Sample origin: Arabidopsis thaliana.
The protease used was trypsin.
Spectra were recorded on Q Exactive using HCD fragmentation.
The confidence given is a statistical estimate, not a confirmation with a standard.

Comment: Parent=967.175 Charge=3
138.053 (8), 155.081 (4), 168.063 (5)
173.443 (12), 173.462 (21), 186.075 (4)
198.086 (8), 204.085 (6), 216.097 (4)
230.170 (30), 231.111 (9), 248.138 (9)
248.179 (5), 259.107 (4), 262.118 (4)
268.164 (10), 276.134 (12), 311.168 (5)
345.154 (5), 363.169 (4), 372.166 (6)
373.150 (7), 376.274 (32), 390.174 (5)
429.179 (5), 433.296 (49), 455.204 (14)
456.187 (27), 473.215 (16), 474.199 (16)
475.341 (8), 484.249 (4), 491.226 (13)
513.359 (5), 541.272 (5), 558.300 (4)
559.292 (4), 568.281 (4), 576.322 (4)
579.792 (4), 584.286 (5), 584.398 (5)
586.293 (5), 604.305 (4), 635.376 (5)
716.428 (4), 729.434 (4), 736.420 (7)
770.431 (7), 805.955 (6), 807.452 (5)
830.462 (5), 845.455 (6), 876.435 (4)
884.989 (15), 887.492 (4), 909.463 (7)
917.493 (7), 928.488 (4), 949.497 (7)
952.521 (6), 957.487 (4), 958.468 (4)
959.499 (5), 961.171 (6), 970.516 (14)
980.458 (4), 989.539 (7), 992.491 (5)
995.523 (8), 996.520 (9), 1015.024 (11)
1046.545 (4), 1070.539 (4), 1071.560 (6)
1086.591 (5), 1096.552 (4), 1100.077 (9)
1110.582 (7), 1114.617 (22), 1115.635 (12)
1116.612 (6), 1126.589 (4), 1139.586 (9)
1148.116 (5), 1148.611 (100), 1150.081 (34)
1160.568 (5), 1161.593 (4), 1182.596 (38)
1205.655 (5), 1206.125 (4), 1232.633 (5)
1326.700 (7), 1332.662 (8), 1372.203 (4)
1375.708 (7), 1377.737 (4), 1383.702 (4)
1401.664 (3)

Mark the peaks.
1148.611: y17²⁺; 1182.596: y8; 376.274: y1; 230.170: cleaved tag; 473.215: b4-H2O; 474.199: b4-NH3; 884.989: y12²⁺; 970.516: y6; 491.226: b4; 276.134: b2; 1015.024: y14²⁺; 268.164: IPG internal; 1100.077: y16²⁺; 248.138: a2; 1139.586: y17-H2O²⁺; 475.341: y2; 198.086: NT-H2O internal; 949.497: y13²⁺; 770.431: y9²⁺; 373.150: b3-NH3; 736.420: y4; 1071.560: y15²⁺; 961.171: precursor-H2O³⁺; 805.955: y10²⁺; 372.166: b3-H2O; 952.521: y6-H2O; 635.376: y3; 586.293: b5-H2O; 807.452: y5; 390.174: b3; 216.097: NT internal; 604.305: b5; 259.107: b2-NH3; 262.118: FN internal; 1377.737: y21-NH3²⁺; 155.081: PG internal

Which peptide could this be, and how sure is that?
QFNTIPGLMEGTAK(tmt)PDYATC(cam)VK(tmt) (confident, 99%)

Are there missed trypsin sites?
Missed sites: 0.

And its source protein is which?
Pyrophosphate-energized vacuolar membrane proton pump 1 (AVP1, P31414), residues 615 to 636 (not unique: other genes encoding it, 1).

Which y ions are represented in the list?
y1, y2, y3, y4, y5, y6, y8, y9, y10, y12, y13, y14, y15, y16 and y17.

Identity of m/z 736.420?
At m/z 736.420 the ion is y4, which denotes the last 4 residues (TCVK), charge 1+.